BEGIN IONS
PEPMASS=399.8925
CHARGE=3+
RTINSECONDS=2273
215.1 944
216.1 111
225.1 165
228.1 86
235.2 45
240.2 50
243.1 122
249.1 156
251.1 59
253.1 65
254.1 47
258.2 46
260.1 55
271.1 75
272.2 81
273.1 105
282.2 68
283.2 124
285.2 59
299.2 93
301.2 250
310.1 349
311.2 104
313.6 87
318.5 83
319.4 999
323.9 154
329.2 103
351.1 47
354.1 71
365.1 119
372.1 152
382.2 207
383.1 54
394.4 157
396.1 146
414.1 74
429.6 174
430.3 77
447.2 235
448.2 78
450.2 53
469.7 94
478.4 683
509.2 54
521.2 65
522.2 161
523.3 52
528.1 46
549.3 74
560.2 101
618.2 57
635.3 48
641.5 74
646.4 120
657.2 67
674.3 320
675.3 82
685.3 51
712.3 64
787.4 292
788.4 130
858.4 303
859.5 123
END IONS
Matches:
1) ELPALNLHYK, very strong
Mods: none; Elemental formula: C56H88N14O15; Share of listed intensity explained: 55%; Protein match: Plipastatin synthase subunit B (ppsB, P39846); Residues: 1205-1214; Protein's organism: Bacillus subtilis
Interpreted peaks: 215.1 [a_2], 225.1 [b_2-18], 243.1 [b_2], 310.1 [y_2], 319.4 [y_8^3 or b_6^2], 429.6 [y_7^2], 447.2 [y_3], 448.2 [y_3 iso1], 478.4 [y_8^2], 560.2 [y_4], 657.2 [y_5-17], 674.3 [y_5], 675.3 [y_5 iso1], 787.4 [y_6], 788.4 [y_6 iso1], 858.4 [y_7], 859.5 [y_7 iso1]

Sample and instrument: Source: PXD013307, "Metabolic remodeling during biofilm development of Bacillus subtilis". Organism: Bacillus subtilis subsp. subtilis NCIB 3610 = ATCC 6051 = DSM 10. Sample details: strain: NCIB 3610; material: pellicle biofilm cells; time: 32 h. Enzyme used for proteolysis: trypsin. Tandem mass spectra were obtained by HCD. MS2 resolution: low (0.5 m/z tolerance).